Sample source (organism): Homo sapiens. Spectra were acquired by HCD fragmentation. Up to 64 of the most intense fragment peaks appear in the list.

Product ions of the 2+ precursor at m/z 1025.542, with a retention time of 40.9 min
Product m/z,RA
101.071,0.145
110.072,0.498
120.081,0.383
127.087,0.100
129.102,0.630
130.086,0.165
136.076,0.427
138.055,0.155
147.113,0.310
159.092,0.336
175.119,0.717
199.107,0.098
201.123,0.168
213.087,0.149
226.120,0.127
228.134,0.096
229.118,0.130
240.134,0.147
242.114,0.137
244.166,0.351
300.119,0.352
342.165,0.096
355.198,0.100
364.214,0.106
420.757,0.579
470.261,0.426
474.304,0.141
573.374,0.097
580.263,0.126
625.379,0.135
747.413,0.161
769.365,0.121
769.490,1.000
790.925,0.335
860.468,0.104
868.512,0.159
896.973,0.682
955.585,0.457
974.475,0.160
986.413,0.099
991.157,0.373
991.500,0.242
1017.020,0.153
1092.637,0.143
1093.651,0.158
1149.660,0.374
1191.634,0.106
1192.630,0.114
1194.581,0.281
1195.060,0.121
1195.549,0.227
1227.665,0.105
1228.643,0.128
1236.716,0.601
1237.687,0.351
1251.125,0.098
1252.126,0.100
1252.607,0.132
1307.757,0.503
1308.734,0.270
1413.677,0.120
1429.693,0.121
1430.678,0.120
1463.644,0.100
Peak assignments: 175.119 -> y1; 474.304 -> y4; 573.374 -> y5; 769.490 -> y7; 955.585 -> y9; 1092.637 -> y10; 1149.660 -> y11; 1236.716 -> y12; 1307.757 -> y13; 747.413 -> y14++; 790.925 -> y15++; 896.973 -> y17++; 355.198 -> b4; 240.134 -> b3-H2O; 1017.020 -> prec-NH3++; 201.123 -> internal SL; 213.087 -> internal PD; 300.119 -> internal PDS; 110.072 -> Imm-H; 159.092 -> Imm-W
Candidate: GSLPDSWASGHSVPVVTVVR, 0.99
Modified residues: none; Molecular formula: C91H144N26O28; Theoretical neutral mass: 2049.0643 Da; Share of listed intensity explained: 45%; Bond coverage: 13 of 19; Protein: Protein HTATIP2 (HTATIP2, Q9BUP3); Position in protein: 189-208; Species: Homo sapiens; Neutral mass: 2049.069 Da